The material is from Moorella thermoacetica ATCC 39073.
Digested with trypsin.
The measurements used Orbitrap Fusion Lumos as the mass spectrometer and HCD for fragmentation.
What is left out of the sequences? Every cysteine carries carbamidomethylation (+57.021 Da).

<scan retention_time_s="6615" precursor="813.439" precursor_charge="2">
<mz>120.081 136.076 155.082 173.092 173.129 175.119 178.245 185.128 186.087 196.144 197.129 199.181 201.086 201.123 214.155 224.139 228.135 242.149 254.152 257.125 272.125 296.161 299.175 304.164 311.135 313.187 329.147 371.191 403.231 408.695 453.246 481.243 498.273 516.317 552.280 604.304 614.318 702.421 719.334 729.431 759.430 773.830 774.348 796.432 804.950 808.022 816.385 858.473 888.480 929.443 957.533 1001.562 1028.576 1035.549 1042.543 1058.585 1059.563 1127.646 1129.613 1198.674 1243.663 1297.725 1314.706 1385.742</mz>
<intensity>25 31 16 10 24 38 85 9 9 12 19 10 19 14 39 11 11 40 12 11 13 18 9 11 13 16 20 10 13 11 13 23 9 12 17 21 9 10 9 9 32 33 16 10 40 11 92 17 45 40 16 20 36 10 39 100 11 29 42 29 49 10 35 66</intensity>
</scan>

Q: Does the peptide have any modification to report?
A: Modifications to report: none.

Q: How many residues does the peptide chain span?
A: 16 residues in total.

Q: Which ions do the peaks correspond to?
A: a2 (173.09), y1 (175.12), b2 (201.09), b3-18 (311.14), b3 (329.15), b5-18 (481.24), y7 (729.43), y8 (858.47), y9 (957.53), y10 (1028.58), y11 (1127.65), y12 (1198.67), y13 (1297.73)

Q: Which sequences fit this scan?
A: EAQVAVAVEVAGDVIR - high, 90%